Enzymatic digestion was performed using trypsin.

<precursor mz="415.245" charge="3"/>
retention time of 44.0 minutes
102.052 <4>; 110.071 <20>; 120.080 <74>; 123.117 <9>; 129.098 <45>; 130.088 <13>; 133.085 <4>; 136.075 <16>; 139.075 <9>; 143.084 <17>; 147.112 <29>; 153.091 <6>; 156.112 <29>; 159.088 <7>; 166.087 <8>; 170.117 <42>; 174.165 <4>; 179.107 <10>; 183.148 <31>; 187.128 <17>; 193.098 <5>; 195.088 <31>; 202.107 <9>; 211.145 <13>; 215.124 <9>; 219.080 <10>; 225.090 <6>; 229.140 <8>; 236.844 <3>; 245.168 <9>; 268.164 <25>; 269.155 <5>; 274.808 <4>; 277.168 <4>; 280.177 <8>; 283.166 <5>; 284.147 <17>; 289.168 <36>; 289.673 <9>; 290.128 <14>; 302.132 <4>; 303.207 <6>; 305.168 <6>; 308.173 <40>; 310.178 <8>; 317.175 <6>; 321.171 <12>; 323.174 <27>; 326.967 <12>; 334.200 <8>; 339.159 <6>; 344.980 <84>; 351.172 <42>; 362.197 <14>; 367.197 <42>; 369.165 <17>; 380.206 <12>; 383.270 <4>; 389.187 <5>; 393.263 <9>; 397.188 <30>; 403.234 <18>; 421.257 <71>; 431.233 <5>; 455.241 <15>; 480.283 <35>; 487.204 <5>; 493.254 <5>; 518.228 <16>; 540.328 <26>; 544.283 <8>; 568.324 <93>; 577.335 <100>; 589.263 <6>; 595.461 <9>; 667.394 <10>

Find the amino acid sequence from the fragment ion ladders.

The 3+ precursor at m/z 415.245 corresponds to a neutral mass of 1242.713 Da.

In the y series, reading runs from the C-terminus and begins at water plus a proton (19.018):
y1 147.112: +128.094 = K
y2 310.178: +163.066 = Y
y3 367.197: +57.019 = G
y4 480.283: +113.086 = L/I
y5 577.335: +97.052 = P
What is left from the last y ion to MH+: 666.39 = an unresolved gap

Reading the b ions from the N-terminus, with a proton (1.007) as the start:
b2 195.088: +194.081 = a gap that may be G + H (this step gives no order)
b3 308.173: +113.085 = L/I
b4 421.257: +113.084 = L/I
b5 568.324: +147.067 = F
b6 667.394: +99.070 = V

These singly charged ions give only part of the sequence: [gap 194.081]LLFVPLGYK. Read L as L or I.

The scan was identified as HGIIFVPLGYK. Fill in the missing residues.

HG weighs 194.080, for the gap of 194.081.
Its calculated mass is 1242.712 Da, and the precursor gives 1242.713.

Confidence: 0.99
Assignments: 110.071 imm. H, 120.080 imm. F, 130.088 y1-NH3, 136.075 imm. Y, 147.112 y1, 183.148 int PL-CO, 195.088 b2, 211.145 int PL, 268.164 int PLG, 280.177 a3, 289.168 y5^2, 308.173 b3, 310.178 y2, 334.200 b6^2, 367.197 y3, 393.263 a4, 421.257 b4, 480.283 y4, 540.328 a5, 568.324 b5, 577.335 y5, 667.394 b6